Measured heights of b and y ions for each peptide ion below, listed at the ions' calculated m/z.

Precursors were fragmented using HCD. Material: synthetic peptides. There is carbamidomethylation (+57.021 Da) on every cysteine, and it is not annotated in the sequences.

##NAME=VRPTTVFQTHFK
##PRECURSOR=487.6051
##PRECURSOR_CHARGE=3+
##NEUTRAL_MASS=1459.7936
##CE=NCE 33
|Mass|Abund [%]|Ion|
|---:|---:|---:|
|147.113|29|y1|
|216.124|1|y3²⁺|
|256.177|11|b2|
|266.648|2|y4²⁺|
|278.166|4|b5²⁺|
|294.181|21|y2|
|330.677|2|y5²⁺|
|401.235|2|b7²⁺|
|404.211|15|y6²⁺|
|431.240|23|y3|
|453.745|2|y7²⁺|
|454.277|12|b4|
|532.288|38|y4|
|555.325|100|b5|
|584.317|2|b10²⁺|
|654.393|69|b6|
|660.346|29|y5|
|681.370|1|y11²⁺|
|801.462|12|b7|
|807.415|61|y6|
|906.483|6|y7|
|929.520|3|b8|
|1030.568|2|b9|
END

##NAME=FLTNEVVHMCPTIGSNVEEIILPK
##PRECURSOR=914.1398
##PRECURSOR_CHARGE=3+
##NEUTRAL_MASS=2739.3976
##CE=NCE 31
|Mass|Abund [%]|Ion|
|---:|---:|---:|
|147.113|16|y1|
|244.166|100|y2|
|261.160|45|b2|
|357.250|28|y3|
|362.207|12|b3|
|470.334|15|y4|
|583.418|9|y5|
|712.460|5|y6|
|841.503|24|y7|
|1019.029|5|y18²⁺|
|1068.563|5|y19²⁺|
|1071.529|11|b9|
|1198.668|36|y11|
|1231.560|25|b10|
|1240.630|10|y22²⁺|
|1311.752|9|y12|
|1429.660|5|b12|
|1509.852|9|y14|
END

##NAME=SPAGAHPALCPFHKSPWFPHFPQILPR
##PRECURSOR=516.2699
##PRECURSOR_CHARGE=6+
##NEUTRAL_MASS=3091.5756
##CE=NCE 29
|Mass|Abund [%]|Ion|
|---:|---:|---:|
|136.589|2|y2²⁺|
|175.119|18|y1|
|185.092|17|b2|
|193.132|2|y3²⁺|
|249.674|1|y4²⁺|
|256.129|4|b3|
|261.127|4|b6²⁺|
|272.172|100|y2|
|313.151|1|b4|
|345.172|3|b8²⁺|
|362.229|15|y6²⁺|
|384.188|2|b5|
|385.256|43|y3|
|401.714|2|b9²⁺|
|435.763|3|y7²⁺|
|448.549|1|b13³⁺|
|481.729|5|b10²⁺|
|491.247|13|b14³⁺|
|498.340|31|y4|
|504.293|7|y8²⁺|
|512.282|4|y12³⁺|
|520.258|6|b15³⁺|
|521.247|6|b6|
|530.256|1|b11²⁺|
|552.819|17|y9²⁺|
|614.635|2|b17³⁺|
|626.353|4|y10²⁺|
|629.677|2|y15³⁺|
|663.658|2|b18³⁺|
|711.051|4|y17³⁺|
|723.451|14|y6|
|736.367|2|b14²⁺|
|741.695|3|b20³⁺|
|779.883|1|b15²⁺|
|790.718|5|b21³⁺|
|802.421|2|b9|
|865.755|9|b23³⁺|
|870.520|4|y7|
END

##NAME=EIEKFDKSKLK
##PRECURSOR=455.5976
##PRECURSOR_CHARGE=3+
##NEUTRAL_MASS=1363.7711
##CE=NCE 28
|Mass|Abund [%]|Ion|
|---:|---:|---:|
|147.113|30|y1|
|238.166|8|y4²⁺|
|243.134|8|b2|
|260.197|20|y2|
|302.213|24|y5²⁺|
|359.727|5|y6²⁺|
|388.292|10|y3|
|433.261|27|y7²⁺|
|475.324|70|y4|
|497.308|59|y8²⁺|
|561.830|100|y9²⁺|
|603.419|18|y5|
|609.840|58|b10²⁺|
|618.372|21|y10²⁺|
|647.340|2|b5|
|718.446|13|y6|
|762.367|3|b6|
|865.514|28|y7|
|993.609|3|y8|
END

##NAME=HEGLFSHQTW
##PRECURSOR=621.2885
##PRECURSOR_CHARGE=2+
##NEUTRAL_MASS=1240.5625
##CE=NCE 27
|Mass|Abund [%]|Ion|
|---:|---:|---:|
|205.097|16|y1|
|267.109|55|b2|
|306.145|31|y2|
|324.130|6|b3|
|404.690|15|b7²⁺|
|434.203|8|y3|
|437.214|10|b4|
|468.720|86|b8²⁺|
|519.244|100|b9²⁺|
|571.262|8|y4|
|584.283|10|b5|
|658.294|8|y5|
|671.315|15|b6|
|805.363|8|y6|
|808.374|28|b7|
|918.447|4|y7|
|936.432|25|b8|
|975.468|36|y8|
|1037.480|4|b9|
|1104.511|21|y9|
END

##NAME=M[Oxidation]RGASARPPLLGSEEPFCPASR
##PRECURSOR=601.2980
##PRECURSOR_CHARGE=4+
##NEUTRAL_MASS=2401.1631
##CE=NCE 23
|Mass|Abund [%]|Ion|
|---:|---:|---:|
|175.119|2|y1|
|215.624|6|y4²⁺|
|262.151|4|y2|
|295.639|6|y5²⁺|
|333.188|1|y3|
|373.690|2|b7²⁺|
|417.700|48|y7²⁺|
|430.241|40|y4|
|437.571|1|b13³⁺|
|482.221|2|y8²⁺|
|523.600|4|b15³⁺|
|527.285|6|b10²⁺|
|555.951|4|b16³⁺|
|583.827|8|b11²⁺|
|590.271|21|y5|
|604.974|2|y16³⁺|
|612.338|10|b12²⁺|
|655.854|10|b13²⁺|
|658.317|3|b18³⁺|
|690.668|1|b19³⁺|
|720.375|37|b14²⁺|
|737.340|8|y6|
|780.380|1|y14²⁺|
|784.896|100|b15²⁺|
|833.422|1|b16²⁺|
|834.393|27|y7|
|906.957|16|y16²⁺|
|986.972|2|b18²⁺|
END

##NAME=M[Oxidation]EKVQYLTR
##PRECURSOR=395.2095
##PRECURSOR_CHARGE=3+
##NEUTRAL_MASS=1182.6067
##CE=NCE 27
|Mass|Abund [%]|Ion|
|---:|---:|---:|
|175.119|16|y1|
|195.129|5|y3²⁺|
|252.628|1|b4²⁺|
|276.167|80|y2|
|276.661|4|y4²⁺|
|277.085|4|b2|
|316.657|1|b5²⁺|
|340.690|1|y5²⁺|
|389.251|100|y3|
|398.189|1|b6²⁺|
|405.180|3|b3|
|454.272|13|y7²⁺|
|504.249|6|b4|
|505.255|3|b8²⁺|
|518.793|7|y8²⁺|
|552.314|86|y4|
|632.307|7|b5|
|680.373|20|y5|
|779.441|10|y6|
|795.371|2|b6|
END